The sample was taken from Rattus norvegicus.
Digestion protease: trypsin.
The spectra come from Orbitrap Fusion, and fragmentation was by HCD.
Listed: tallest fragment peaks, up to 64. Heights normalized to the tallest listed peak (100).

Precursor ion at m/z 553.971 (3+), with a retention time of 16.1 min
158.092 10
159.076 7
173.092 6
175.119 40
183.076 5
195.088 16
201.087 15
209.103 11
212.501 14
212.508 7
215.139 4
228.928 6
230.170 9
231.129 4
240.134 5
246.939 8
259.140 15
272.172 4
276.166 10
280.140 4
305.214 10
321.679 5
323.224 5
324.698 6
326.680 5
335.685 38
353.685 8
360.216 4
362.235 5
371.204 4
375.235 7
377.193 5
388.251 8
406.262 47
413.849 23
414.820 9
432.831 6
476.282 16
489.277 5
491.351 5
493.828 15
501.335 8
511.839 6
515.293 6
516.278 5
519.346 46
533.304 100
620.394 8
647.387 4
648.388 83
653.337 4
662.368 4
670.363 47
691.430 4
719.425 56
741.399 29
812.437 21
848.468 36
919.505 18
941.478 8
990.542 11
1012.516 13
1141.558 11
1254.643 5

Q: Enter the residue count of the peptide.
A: A total of 13 residues.

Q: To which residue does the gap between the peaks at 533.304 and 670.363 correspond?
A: The gap is 137.059, which matches histidine (H), residue mass 137.059.

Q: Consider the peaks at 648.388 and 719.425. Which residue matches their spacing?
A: The spacing of 71.037 matches alanine (A), whose residue mass is 71.037.

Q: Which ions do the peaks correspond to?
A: 158.09 (y1-NH3); 159.08 (int(GT)); 173.09 (int(EA-CO)); 175.12 (y1); 183.08 (int(EA-H2O)); 195.09 (int(HG)); 201.09 (int(EA)); 209.10 (int(AH)); 259.14 (y2-NH3); 276.17 (y2); 280.14 (int(AAH)); 305.21 (intact tag); 326.68 (y6-H2O^2+); 335.69 (y6^2+); 371.20 (y7^2+); 375.24 (y3); 406.26 (b1); 476.28 (y4); 491.35 (a2); 501.34 (b2-H2O); 515.29 (y5-H2O); 516.28 (y5-NH3); 519.35 (b2); 533.30 (y5); 620.39 (a3); 648.39 (b3); 653.34 (y6-NH3); 670.36 (y6); 691.43 (a4); 719.43 (b4); 741.40 (y7); 812.44 (y8); 848.47 (b5); 919.51 (b6); 941.48 (y9); 990.54 (b7); 1012.52 (y10); 1141.56 (y11); 1254.64 (y12)

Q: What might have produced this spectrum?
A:
1. [TMTpro]-TIEAEAAHGTVTR	99%